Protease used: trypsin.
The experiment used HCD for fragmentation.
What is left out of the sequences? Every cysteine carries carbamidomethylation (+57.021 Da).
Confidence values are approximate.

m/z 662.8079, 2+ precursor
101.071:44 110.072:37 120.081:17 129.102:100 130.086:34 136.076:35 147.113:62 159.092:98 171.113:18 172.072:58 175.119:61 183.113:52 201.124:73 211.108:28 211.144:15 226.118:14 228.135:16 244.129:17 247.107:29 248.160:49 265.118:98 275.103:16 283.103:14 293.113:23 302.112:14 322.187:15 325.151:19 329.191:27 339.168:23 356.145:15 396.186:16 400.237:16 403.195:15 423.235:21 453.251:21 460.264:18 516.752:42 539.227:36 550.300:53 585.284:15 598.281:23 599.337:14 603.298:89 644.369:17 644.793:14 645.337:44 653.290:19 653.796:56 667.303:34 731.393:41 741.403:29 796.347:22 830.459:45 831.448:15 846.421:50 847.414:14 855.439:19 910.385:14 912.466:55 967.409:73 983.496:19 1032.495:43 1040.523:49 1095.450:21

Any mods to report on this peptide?
No, there is none to report.

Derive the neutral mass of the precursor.
Using (m/z − 1.00728) × 2, the mass is 1323.601 Da.

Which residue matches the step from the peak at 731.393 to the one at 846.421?
Observed difference: 115.028. Matching residue: aspartate (D). Residue mass: 115.027.

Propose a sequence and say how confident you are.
{"EYWDKPEETK": "secure, 99%"}

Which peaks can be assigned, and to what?
147.113 → y1+ +K
248.160 → y2+ +T
603.298 → y5+ +PEE
731.393 → y6+ +K
846.421 → y7+ +D
1032.495 → y8+ +W
516.752 → y8++
598.281 → y9++ +Y
293.113 → b2+ +EY
539.227 → b8++
129.102 → y1-H2O+
130.086 → y1-NH3+
585.284 → y5-H2O+
275.103 → b2-H2O+
265.118 → a2+
653.796 → parent-H2O++
356.145 → int(PEE)
136.076 → immonium Y
159.092 → immonium W
Probable co-eluting peptide: GNLGAGNGNLQGPR (2+, m/z 662.84): b2+ 172.072, y1+ 175.119, y3+ 329.191, y7+ 741.403, y8+ 855.439, y9+ 912.466, y10+ 983.496, y11+ 1040.523